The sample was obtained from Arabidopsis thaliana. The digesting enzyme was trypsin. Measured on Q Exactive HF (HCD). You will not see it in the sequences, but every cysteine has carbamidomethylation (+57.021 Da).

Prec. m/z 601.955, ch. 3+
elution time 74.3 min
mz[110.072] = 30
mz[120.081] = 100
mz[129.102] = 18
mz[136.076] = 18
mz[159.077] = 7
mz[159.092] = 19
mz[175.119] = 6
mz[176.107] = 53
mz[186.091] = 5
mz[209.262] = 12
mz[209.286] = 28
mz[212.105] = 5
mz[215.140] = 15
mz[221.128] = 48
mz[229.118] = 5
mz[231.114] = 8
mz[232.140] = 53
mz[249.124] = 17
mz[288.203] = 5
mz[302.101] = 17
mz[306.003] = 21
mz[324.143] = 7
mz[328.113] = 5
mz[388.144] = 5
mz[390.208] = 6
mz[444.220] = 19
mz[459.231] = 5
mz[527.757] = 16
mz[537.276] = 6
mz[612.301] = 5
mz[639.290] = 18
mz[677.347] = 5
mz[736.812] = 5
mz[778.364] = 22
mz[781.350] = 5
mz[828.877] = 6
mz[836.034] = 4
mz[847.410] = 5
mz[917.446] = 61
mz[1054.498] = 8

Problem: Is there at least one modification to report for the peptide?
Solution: No, none.

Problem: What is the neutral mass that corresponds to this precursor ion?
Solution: The m/z less the proton mass (1.00728), all multiplied by 3, is 1802.843 Da.

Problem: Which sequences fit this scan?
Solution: FTSDIWHPNVYPDGR
Match confidence: 99%

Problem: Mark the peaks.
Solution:
* 110.072 = Imm-H
* 120.081 = Imm-F
* 136.076 = Imm-Y
* 159.092 = Imm-W
* 175.119 = y(1)
* 212.105 = int(PN)
* 221.128 = a(2)
* 229.118 = int(DI)
* 231.114 = b(2)-H2O
* 232.140 = y(2)
* 249.124 = b(2)
* 324.143 = int(WH)
* 444.220 = y(4)
* 459.231 = y(8)++
* 527.757 = y(9)++
* 677.347 = y(11)++
* 778.364 = y(13)++
* 917.446 = y(8)
* 1054.498 = y(9)

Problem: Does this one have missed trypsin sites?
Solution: Missed cleavages: none.